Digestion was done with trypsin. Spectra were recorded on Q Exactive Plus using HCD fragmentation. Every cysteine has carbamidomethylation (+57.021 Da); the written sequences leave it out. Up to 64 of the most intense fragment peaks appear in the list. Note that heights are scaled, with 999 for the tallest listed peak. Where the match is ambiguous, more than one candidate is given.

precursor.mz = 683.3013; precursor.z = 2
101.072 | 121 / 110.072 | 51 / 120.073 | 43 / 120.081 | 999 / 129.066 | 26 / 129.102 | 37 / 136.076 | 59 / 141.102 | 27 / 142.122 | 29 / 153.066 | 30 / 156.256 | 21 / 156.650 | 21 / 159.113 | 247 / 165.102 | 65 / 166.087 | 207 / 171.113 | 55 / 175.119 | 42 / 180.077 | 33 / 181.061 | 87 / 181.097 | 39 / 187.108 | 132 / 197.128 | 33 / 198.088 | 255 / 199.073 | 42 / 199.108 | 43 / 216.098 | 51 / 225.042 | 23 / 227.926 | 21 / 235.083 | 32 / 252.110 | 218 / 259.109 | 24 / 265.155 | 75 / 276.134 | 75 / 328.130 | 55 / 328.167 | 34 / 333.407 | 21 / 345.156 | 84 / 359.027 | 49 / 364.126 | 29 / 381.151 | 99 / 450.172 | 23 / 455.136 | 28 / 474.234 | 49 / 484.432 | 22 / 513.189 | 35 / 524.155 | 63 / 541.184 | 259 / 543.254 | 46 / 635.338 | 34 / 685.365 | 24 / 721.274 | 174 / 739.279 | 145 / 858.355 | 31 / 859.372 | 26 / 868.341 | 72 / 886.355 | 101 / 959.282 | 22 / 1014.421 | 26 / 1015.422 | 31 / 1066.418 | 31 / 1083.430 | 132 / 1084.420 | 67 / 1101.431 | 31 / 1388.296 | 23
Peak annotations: y1+ = 166.087, y2+ = 265.155, b2+ = 252.110, b3+ = 381.151, b4+ = 541.184, b6+ = 739.279, b7+ = 886.355, b8+ = 1014.421, b9+ = 1101.431, b2-NH3+ = 235.083, b3-NH3+ = 364.126, b4-NH3+ = 524.155, b6-H2O+ = 721.274, b7-H2O+ = 868.341, b9-H2O+ = 1083.430, b9-NH3+ = 1084.420, a4+ = 513.189, a7+ = 858.355, int. SV-CO = 159.113, int. PT-CO = 171.113, int. PT-H2O = 181.097, int. SV = 187.108, int. QS-H2O = 198.088, int. PT = 199.108, int. QS = 216.098, int. FQ = 276.134, int. PTFQ = 474.234, immonium Q = 101.072, immonium H = 110.072, immonium F = 120.081, a7+ iso1 = 859.372, b8+ iso1 = 1015.422
Top candidate: NHECPTFQSVF
ID confidence: 99%
Formula: C60H84N16O19S; Theoretical neutral mass: 1364.5819 Da; Matched intensity: 77%; Backbone bonds with an ion: 8 of 10; Precursor neutral mass: 1364.588 Da; Peptide ends: one end was not made by the enzyme